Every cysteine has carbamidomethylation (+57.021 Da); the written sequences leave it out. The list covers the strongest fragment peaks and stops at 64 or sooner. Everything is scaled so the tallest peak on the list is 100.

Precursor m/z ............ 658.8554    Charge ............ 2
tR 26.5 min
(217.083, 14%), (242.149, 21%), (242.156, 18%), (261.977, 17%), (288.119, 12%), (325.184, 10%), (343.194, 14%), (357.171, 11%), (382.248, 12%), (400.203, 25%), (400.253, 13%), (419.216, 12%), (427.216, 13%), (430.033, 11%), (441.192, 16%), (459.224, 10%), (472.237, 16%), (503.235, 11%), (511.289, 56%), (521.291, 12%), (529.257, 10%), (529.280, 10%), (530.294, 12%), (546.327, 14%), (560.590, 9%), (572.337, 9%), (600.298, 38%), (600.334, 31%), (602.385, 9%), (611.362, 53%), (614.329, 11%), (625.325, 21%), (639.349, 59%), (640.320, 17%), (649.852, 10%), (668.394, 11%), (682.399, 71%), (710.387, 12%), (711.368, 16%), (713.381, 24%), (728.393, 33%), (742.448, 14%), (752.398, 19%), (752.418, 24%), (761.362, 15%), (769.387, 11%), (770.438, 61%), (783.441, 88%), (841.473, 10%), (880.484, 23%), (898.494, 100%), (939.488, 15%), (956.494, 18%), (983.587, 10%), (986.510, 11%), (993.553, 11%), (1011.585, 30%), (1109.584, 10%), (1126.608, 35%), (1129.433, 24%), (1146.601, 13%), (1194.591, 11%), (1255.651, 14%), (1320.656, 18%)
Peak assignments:
- y4, 419.216
- y10, 1146.601
- b4, 400.253
- b7, 770.438
- b8, 898.494
- b9, 1011.585
- b10, 1126.608
- b11(2+), 614.329
- y3-H2O, 288.119
- y5-H2O, 529.257
- b4-H2O, 382.248
- b5-H2O, 511.289
- b6-H2O, 639.349
- b6-NH3, 640.320
- b7-H2O, 752.418
- b8-H2O, 880.484
- b9-H2O, 993.553
- b10-NH3, 1109.584
- a7, 742.448
- a9, 983.587
- prec-H2O(2+), 649.852
- internal TEQL, 472.237
Candidate: GIKTEQLQLDTA
Estimated confidence: 99%
Mods: none
Calculated mass: 1315.6983 Da
Error: -1.6 ppm
Explained intensity: 40%
Backbone bonds with an ion: 7 of 11
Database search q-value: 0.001
Protein match: D-galactose/methyl-galactoside binding periplasmic protein MglB (mglB, P0AEE5)
Organism: Escherichia coli
Observed mass: 1315.696 Da
Stretches of unproven order: G1-I2, K3-T4, E5-L7

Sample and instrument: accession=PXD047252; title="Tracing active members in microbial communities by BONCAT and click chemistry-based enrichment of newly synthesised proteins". The study covers Saccharomyces cerevisiae and Escherichia coli str. K-12 substr. W3110. Conditions of this sample: extract: newly synthesised protein eluate (amino acid-blocked streptavidin beads). Protein cleavage by trypsin. The instrument in this experiment was Bruker Daltonics timsTOF series.